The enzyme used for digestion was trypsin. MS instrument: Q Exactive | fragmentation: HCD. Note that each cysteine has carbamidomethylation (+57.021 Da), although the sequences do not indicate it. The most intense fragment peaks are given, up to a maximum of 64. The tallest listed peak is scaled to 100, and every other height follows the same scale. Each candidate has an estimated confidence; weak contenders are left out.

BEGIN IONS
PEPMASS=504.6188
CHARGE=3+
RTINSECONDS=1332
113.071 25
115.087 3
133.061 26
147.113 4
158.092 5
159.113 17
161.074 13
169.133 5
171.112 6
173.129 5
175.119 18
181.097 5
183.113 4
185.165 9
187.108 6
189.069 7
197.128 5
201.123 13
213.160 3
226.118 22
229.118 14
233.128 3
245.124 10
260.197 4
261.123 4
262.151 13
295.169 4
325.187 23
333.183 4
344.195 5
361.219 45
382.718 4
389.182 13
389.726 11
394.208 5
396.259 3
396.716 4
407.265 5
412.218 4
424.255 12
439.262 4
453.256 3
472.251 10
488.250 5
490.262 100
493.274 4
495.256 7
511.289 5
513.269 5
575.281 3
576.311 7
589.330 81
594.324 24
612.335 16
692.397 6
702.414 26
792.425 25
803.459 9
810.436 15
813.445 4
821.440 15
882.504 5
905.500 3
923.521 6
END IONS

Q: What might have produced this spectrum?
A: VPQVSTPTLVEVSR, 0.98

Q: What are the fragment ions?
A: 158.092: y1-NH3, 159.113: internal VS-CO, 169.133: a2, 175.119: y1, 185.165: internal LV-CO, 187.108: internal VS, 197.128: b2, 201.123: internal VE-CO, 213.160: internal LV, 226.118: internal PQ, 229.118: internal VE, 245.124: y2-NH3, 262.151: y2, 295.169: y5 2+, 325.187: b3, 344.195: y3-NH3, 361.219: y3, 396.259: a4, 412.218: internal PQVS, 424.255: b4, 472.251: y4-H2O, 490.262: y4, 493.274: b5-H2O, 511.289: b5, 513.269: internal PQVST, 589.330: y5, 612.335: b6, 702.414: y6, 792.425: b8-H2O, 803.459: y7, 810.436: b8, 882.504: y8-H2O, 923.521: b9

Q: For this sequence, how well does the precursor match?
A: The calculated m/z equals 504.6191; accordingly, the error equals -0.6 ppm.

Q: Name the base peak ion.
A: m/z 490.262 is y4: the last 4 residues (EVSR), charge 1+.

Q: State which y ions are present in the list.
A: y1, y2, y3, y4, y5, y6 and y7.

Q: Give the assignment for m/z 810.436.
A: The signal at m/z 810.436 corresponds to b8, namely the first 8 residues (VPQVSTPT), charge 1+.